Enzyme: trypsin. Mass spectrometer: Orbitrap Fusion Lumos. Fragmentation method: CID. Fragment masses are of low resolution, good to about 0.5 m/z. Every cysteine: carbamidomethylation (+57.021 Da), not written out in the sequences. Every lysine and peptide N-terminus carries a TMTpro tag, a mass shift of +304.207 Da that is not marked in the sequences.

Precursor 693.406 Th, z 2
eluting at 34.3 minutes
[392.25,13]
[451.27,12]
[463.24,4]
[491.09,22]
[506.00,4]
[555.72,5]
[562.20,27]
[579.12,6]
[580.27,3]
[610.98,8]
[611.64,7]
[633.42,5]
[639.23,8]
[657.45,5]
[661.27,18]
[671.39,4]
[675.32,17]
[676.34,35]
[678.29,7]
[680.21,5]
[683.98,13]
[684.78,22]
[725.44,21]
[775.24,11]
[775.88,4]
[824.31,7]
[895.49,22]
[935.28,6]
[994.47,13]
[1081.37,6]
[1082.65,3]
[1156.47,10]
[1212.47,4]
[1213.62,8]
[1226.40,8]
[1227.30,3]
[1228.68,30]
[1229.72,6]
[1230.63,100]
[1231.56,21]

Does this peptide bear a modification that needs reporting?
No, none.

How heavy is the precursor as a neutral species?
Neutral mass: 1384.797 Da; formula: (m/z − 1.00728) × 2.

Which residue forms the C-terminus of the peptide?
K (lysine).

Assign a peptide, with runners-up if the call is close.
SVAVNCK - very strong

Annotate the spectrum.
392.25 is b1+, 451.27 is y1+, 463.24 is a2+, 491.09 is b2+, 562.20 is b3+, 610.98 is y2+, 633.42 is a4+, 661.27 is b4+, 725.44 is y3+, 775.24 is b5+, 824.31 is y4+, 895.49 is y5+, 935.28 is b6+, 994.47 is y6+

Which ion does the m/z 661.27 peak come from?
It is b4+ at m/z 661.27: the first 4 residues (SVAV), charge 1+.

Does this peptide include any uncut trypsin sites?
It has none.